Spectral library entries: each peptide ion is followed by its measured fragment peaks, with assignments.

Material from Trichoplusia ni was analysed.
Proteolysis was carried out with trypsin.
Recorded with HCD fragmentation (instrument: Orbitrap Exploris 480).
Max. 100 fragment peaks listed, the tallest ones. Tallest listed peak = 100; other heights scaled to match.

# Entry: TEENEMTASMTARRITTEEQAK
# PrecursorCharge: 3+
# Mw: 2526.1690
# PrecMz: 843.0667
#m/z, RelativeIntensity, Ion
129.10, 22, y1-H2O
130.09, 23, y1-NH3
140.07, 12, 
147.11, 25, y1
168.07, 8, 
183.15, 4, 
185.09, 11, 
199.11, 7, 
203.10, 86, a2
210.03, 21, 
213.09, 8, b2-H2O
218.15, 16, y2
231.10, 77, b2
244.09, 7, 
258.14, 5, 
259.09, 6, 
328.20, 4, y3-H2O
329.18, 5, y3-NH3
346.21, 5, y3
355.13, 5, int. EEN-H2O
360.14, 12, b3
373.13, 5, int. EEN
458.22, 5, y4-NH3
474.18, 5, b4
603.23, 9, b5
629.33, 8, 
723.69, 5, 
760.70, 12, 
766.36, 10, y20^3+
766.70, 20, y20^3+ iso1
792.37, 4, 
792.92, 10, 
803.71, 7, 
809.38, 5, y21^3+
809.72, 18, 
811.42, 5, y14^2+
811.92, 7, y14^2+ iso1
816.71, 6, 
821.43, 12, 
823.39, 5, 
828.72, 7, 
831.72, 12, 
833.92, 4, 
834.43, 15, 
834.93, 17, 
837.39, 20, p-NH3^3+
837.72, 38, p-NH3^3+ iso1
839.42, 4, 
846.94, 10, y15^2+
888.95, 6, y16-NH3^2+
891.94, 5, 
897.46, 18, y16^2+
897.96, 28, y16^2+ iso1
912.42, 6, 
915.43, 6, 
954.47, 8, y17-NH3^2+
954.97, 13, 
962.98, 28, y17^2+
963.48, 55, y17^2+ iso1
976.95, 7, 
1014.49, 5, 
1019.00, 7, y18-NH3^2+
1020.00, 9, 
1021.48, 5, 
1026.97, 6, b18^2+
1027.50, 25, y18^2+
1028.00, 39, y18^2+ iso1
1040.97, 6, 
1062.50, 7, 
1076.01, 13, y19-NH3^2+
1076.51, 22, y19-NH3^2+ iso1
1084.53, 31, y19^2+
1085.02, 68, y19^2+ iso1
1086.50, 5, 
1091.50, 8, b19^2+
1127.61, 17, 
1132.52, 6, 
1140.04, 7, y20-H2O^2+
1140.54, 23, y20-NH3^2+
1149.05, 33, y20^2+
1149.55, 100, 
1155.03, 7, 
1156.02, 19, 
1157.01, 12, 
1177.04, 7, 
1177.55, 16, 
1191.04, 8, b21^2+
1191.54, 21, b21^2+ iso1
1200.55, 7, 
1205.06, 6, y21-NH3^2+
1214.08, 8, 
1219.55, 6, 
1228.63, 7, 
1229.65, 4, 
1240.62, 6, 
1282.67, 6, 
1283.66, 6, 
1299.68, 6, 
1386.72, 7, 
1487.77, 6, 
Probability: 99%